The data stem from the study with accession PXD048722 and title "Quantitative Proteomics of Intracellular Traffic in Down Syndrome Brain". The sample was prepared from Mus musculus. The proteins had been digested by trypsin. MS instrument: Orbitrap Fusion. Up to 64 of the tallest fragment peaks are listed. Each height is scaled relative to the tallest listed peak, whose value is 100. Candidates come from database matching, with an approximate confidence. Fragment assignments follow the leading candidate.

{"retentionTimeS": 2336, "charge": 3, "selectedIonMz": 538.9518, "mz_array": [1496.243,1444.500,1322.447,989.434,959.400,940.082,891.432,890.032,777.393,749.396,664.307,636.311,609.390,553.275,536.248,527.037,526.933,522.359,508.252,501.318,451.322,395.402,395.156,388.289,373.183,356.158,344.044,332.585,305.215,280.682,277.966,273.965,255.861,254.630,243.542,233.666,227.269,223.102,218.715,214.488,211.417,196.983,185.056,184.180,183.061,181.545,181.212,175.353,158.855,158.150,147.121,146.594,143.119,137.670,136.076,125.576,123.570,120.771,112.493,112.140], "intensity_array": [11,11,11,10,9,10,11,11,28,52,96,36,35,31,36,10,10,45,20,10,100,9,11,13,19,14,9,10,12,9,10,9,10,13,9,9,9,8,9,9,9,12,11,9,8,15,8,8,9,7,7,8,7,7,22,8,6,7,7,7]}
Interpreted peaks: 451.322 = y1; 522.359 = y2; 609.390 = y3; 373.183 = b3; 536.248 = b4; 664.307 = b5; 777.393 = b6; 891.432 = b7; 356.158 = b3-NH3; 989.434 = b8-NH3; 508.252 = a4; 636.311 = a5; 749.396 = a6; 136.076 = Y immonium; 305.215 = whole tag
Peptide matches:
1. SREYQLNDSAK(tmtpro), probability 99%
Molecular formula: C62[13C]7H112N18[15N]2O24
Share of listed intensity explained: 55%
Cleavages seen: 8 of 10
Protein match: Guanine nucleotide-binding protein G(o) subunit alpha (Gnao1, P18872)
Taxon: Mus musculus
Neutral mass: 1613.834 Da
Stretches of unproven order: S1-E3